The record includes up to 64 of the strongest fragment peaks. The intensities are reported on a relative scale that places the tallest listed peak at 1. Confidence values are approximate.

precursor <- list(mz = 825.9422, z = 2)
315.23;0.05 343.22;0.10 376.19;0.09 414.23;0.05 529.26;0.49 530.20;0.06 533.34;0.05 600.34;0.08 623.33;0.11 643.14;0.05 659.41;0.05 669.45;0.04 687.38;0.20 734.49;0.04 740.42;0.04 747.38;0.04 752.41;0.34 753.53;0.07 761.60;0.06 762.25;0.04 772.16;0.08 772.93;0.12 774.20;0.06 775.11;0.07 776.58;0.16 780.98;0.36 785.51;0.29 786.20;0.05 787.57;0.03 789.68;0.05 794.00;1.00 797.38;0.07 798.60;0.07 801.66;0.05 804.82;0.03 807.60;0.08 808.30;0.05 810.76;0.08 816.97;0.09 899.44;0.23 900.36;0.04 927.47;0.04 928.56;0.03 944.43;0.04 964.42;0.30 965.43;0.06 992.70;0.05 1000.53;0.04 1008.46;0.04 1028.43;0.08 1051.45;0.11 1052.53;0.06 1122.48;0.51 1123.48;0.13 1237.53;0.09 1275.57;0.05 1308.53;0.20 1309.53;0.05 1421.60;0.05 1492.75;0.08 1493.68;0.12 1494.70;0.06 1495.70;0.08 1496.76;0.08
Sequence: (+229.16)-IADASPDEGW(+3.99)K(+229.16) (0.90)
Formula: C67[13C]8H117N15[15N]2O24
Backbone bonds with an ion: 8 of 10
Source protein: Titin (Ttn, A2ASS6)
Taxon: Mus musculus
Observed mass: 1649.870 Da
Order not fixed by the main ion series: P6-D7, G9-W10
Fragment ions:
* 315.23 = a1
* 343.22 = b1
* 376.19 = y1
* 414.23 = b2
* 529.26 = b3
* 530.20 = b3 iso1
* 600.34 = b4
* 623.33 = y3
* 659.41 = a5
* 669.45 = b5-H2O
* 687.38 = b5
* 752.41 = y4
* 753.53 = y4 iso1
* 816.97 = precursor-H2O²⁺
* 899.44 = b7
* 900.36 = b7 iso1
* 964.42 = y6
* 965.43 = y6 iso1
* 1000.53 = a8
* 1028.43 = b8
* 1051.45 = y7
* 1052.53 = y7 iso1
* 1122.48 = y8
* 1123.48 = y8 iso1
* 1237.53 = y9
* 1275.57 = b10
* 1308.53 = y10
* 1309.53 = y10 iso1

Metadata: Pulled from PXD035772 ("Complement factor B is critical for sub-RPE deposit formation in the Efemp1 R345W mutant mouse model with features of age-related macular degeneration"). The origin of the sample is Mus musculus. Protein cleavage by trypsin. Spectra from Orbitrap Fusion Lumos, fragmentation method CID. MS2 resolution: low (0.5 m/z tolerance).